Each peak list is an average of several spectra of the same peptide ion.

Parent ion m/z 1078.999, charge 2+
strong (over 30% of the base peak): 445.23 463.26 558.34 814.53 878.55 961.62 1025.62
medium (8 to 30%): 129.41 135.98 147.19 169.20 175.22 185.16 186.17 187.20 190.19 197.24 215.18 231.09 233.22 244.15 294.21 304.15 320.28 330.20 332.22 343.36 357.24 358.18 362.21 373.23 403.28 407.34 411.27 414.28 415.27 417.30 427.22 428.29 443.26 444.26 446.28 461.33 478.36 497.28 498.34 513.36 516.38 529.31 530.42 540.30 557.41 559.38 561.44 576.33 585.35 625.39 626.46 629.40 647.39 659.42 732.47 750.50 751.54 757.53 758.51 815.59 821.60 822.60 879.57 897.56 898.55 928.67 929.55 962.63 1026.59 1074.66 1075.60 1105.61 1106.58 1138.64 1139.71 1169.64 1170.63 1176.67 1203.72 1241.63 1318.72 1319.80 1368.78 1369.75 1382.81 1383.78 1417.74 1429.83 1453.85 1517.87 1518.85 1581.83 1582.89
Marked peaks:
m/z 147.19: y1
m/z 231.09: b2
m/z 294.21: y2
m/z 362.21: b3
m/z 407.34: y3
m/z 445.23: b4-H2O
m/z 446.28: b4-H2O 13C
m/z 461.33: y4-NH3
m/z 463.26: b4
m/z 478.36: y4
m/z 513.36: y9++
m/z 558.34: b5-H2O
m/z 559.38: b5-H2O 13C
m/z 576.33: b5
m/z 625.39: y5
m/z 629.40: b6-H2O
m/z 647.39: b6
m/z 821.60: y7
m/z 822.60: y7 13C
m/z 878.55: y8
m/z 879.57: y8 13C
m/z 1025.62: y9
m/z 1026.59: y9 13C
m/z 1138.64: y10
m/z 1318.72: b12-H2O
m/z 1319.80: b12-H2O 13C
m/z 1382.81: y12
m/z 1383.78: y12 13C
m/z 1581.83: y14
m/z 1582.89: y14 13C
Proposed peptide: DDMTIAQDEIFGPVM(ox)ALM(ox)K, 99%
PTMs: oxidation on M15 and oxidation on M18; Chemical formula: C92H149N21O32S3; Calculated monoisotopic mass: 2155.9840 Da; Residues the ladder does not order: D8-E9, P13-V14

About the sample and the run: The sample material stems from Zea mays. MS2 fragmentation method: HCD. Fragment masses are of low resolution, good to about 0.5 m/z.